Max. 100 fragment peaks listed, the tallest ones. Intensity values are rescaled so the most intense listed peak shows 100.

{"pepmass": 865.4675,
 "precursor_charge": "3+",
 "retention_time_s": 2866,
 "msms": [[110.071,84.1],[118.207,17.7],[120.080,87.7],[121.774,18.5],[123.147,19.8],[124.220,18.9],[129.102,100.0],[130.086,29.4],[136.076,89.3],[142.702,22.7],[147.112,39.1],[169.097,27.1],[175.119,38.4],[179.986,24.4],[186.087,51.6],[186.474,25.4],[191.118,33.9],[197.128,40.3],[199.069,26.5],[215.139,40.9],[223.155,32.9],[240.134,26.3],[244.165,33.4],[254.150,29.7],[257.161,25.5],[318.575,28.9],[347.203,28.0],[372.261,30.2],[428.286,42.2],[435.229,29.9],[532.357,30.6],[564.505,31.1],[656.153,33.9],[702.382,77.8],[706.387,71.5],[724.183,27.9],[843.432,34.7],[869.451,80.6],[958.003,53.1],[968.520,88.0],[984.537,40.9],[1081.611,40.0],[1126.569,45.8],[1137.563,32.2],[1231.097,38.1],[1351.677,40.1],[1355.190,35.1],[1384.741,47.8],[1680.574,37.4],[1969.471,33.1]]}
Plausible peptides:
- HLLDNLYVIEGTELNGLEAQKPK (high)
Mass error: +2.1 ppm | Explained intensity: 44% | Cleavages seen: 10 of 22 | Protein: Large ribosomal subunit protein uL13 (rplM, A0A0H5AZI5) | Residues: 124-146 | Species: Prevotella intermedia | Residues whose order the peaks leave open: H1-D4, N5-L6, G11-L14, N15-Q20
Annotated peaks: 147.112 (y1), 244.165 (y2), 372.261 (y3), 984.537 (y9), 1384.741 (y13), 240.134 (b4 2+), 706.387 (b6), 869.451 (b7), 435.229 (b7 2+), 968.520 (b8), 1081.611 (b9), 129.102 (y1-H2O), 130.086 (y1-NH3), 1351.677 (b12-NH3), 223.155 (a2), 110.071 (immonium H), 136.076 (immonium Y)

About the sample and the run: The sample analysed here came from Prevotella intermedia ATCC 25611 = DSM 20706. The sample: strain: ATCC 25611. The enzyme used for digestion was trypsin. Acquisition was done on Orbitrap Fusion Lumos.